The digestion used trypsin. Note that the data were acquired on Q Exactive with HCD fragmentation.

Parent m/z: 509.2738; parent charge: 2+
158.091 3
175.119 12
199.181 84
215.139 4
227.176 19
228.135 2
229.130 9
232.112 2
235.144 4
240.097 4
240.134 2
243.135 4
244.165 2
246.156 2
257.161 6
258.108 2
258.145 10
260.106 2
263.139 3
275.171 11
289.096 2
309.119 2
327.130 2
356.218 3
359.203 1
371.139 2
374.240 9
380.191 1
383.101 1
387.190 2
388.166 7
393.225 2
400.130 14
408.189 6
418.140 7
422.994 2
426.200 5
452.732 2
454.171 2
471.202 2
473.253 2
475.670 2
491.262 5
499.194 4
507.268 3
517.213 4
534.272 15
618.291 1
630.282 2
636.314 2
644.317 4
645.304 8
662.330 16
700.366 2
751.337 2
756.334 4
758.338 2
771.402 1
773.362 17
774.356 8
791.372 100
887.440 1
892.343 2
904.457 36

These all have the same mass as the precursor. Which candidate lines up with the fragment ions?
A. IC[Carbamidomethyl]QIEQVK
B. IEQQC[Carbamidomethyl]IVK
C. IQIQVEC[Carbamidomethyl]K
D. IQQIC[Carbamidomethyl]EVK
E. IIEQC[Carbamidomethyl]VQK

E

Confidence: firm
Peak identities: 199.181 (a2) | 215.139 (internal-IE-CO) | 227.176 (b2) | 228.135 (internal-VQ) | 232.112 (internal-C[Carbamidomethyl]V-CO) | 240.097 (internal-EQ-H2O) | 243.135 (internal-IE) | 257.161 (y2-H2O) | 258.108 (internal-EQ) | 258.145 (y2-NH3) | 260.106 (internal-C[Carbamidomethyl]V) | 275.171 (y2) | 289.096 (internal-QC[Carbamidomethyl]) | 356.218 (b3) | 374.240 (y3) | 388.166 (internal-QC[Carbamidomethyl]V) | 400.130 (internal-EQC[Carbamidomethyl]-H2O) | 418.140 (internal-EQC[Carbamidomethyl]) | 452.732 (y7^2) | 534.272 (y4) | 645.304 (y5-NH3) | 662.330 (y5) | 773.362 (y6-H2O) | 791.372 (y6) | 904.457 (y7)